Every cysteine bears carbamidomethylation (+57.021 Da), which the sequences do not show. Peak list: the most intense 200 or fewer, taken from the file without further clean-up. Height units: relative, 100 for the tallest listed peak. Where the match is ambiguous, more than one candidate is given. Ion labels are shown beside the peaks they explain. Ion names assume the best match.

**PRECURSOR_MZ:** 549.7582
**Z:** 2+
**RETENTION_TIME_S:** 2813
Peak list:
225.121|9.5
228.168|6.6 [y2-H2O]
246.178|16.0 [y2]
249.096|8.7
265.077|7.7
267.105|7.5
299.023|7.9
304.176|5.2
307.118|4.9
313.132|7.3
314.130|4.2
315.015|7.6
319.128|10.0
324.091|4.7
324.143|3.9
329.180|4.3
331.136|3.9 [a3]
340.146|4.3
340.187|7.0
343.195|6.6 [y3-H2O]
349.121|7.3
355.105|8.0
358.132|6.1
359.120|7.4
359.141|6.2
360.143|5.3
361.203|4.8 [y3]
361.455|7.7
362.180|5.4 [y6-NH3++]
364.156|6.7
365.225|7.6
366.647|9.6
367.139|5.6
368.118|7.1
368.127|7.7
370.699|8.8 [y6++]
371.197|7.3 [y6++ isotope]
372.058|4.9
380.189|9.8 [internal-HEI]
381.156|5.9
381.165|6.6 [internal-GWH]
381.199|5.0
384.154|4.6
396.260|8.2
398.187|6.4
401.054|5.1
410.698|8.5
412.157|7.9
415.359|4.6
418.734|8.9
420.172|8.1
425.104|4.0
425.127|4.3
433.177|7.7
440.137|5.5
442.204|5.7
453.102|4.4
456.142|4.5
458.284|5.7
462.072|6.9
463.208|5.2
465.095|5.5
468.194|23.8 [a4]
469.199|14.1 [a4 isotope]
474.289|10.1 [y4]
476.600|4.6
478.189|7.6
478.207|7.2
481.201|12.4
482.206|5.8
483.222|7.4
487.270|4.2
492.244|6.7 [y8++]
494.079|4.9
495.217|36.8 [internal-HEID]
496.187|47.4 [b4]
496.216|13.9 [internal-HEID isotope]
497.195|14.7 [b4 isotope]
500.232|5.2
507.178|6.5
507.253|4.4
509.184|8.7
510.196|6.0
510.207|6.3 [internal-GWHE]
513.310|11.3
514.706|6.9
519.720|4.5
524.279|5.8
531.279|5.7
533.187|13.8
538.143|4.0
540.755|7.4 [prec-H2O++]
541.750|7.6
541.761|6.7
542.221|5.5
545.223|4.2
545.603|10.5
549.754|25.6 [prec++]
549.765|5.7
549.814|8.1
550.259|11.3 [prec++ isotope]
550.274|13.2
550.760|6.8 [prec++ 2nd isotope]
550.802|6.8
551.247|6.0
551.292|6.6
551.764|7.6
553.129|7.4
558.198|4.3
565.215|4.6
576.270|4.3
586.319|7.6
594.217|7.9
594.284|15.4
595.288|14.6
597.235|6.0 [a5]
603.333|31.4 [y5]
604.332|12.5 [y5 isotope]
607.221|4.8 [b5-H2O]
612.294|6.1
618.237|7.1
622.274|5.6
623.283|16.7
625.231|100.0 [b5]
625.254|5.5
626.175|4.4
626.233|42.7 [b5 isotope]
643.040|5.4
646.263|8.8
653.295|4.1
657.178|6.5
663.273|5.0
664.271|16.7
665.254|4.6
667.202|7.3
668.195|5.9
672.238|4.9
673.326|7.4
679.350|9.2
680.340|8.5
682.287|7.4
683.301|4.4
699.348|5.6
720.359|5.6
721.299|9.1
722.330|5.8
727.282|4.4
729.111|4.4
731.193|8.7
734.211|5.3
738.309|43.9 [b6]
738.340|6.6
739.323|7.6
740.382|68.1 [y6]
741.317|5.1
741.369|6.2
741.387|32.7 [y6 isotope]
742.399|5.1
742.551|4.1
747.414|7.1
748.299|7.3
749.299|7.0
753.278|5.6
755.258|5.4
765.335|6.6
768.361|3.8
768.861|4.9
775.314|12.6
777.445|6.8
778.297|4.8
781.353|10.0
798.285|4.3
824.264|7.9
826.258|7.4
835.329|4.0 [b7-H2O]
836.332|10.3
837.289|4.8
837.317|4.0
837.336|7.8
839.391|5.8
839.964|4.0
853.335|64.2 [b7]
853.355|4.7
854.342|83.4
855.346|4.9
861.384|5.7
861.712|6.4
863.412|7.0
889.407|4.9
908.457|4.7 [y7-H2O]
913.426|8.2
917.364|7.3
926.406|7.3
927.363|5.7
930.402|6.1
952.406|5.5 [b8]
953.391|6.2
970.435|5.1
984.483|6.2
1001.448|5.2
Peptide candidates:
#1 DGWHEIDVK: 99%
PTMs: none; Chemical formula: C49H71N13O16; Calculated mass: 1097.5142 Da; Precursor mass error: -11.2 ppm; Intensity explained: 38%; Bond coverage: 7 of 8; Order not fixed by the main ion series: G2-W3

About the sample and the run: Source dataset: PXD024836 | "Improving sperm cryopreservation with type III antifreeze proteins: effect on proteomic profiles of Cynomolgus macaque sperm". Protein digestion was performed with trypsin. Data acquired on timsTOF Pro.